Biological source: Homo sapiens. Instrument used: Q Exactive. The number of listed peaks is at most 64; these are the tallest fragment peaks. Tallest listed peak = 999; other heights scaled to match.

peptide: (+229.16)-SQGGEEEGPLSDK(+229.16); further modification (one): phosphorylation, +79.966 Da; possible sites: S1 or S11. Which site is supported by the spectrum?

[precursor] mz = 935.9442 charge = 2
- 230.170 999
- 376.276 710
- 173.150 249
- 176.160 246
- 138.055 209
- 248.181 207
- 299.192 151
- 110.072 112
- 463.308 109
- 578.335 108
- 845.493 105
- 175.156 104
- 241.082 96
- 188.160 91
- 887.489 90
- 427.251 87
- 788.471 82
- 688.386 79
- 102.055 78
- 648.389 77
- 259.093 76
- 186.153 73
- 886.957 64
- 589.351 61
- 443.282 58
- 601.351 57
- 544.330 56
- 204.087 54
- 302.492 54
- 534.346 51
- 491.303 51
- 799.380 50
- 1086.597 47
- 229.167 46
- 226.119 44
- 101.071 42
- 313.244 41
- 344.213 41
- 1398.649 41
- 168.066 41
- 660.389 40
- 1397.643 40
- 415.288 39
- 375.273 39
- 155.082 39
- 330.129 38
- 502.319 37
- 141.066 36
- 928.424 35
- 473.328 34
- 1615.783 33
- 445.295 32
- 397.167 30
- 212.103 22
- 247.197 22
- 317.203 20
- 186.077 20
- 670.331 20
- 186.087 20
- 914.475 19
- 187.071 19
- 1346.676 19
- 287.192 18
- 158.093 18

The peptide is (+229.16)-S(+79.97)QGGEEEGPLSDK(+229.16), with the modification on S1. y3 at 578.335, y5 at 788.471 and y6 at 845.493: consistent with S1, not with S11.

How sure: 99%
Ion assignments: 230.170 (tag ion); 376.276 (y1); 578.335 (y3); 845.493 (y6); 427.251 (b2-H3PO4); 788.471 (y5); 102.055 (E immonium); 886.957 (p-H3PO4++); 491.303 (y2); 799.380 (b6-H3PO4); 101.071 (Q immonium); 1398.649 (b12-H3PO4 isotope); 1397.643 (b12-H3PO4); 928.424 (b7-H3PO4); 397.167 (b1); 670.331 (b5-H3PO4); 1346.676 (y11)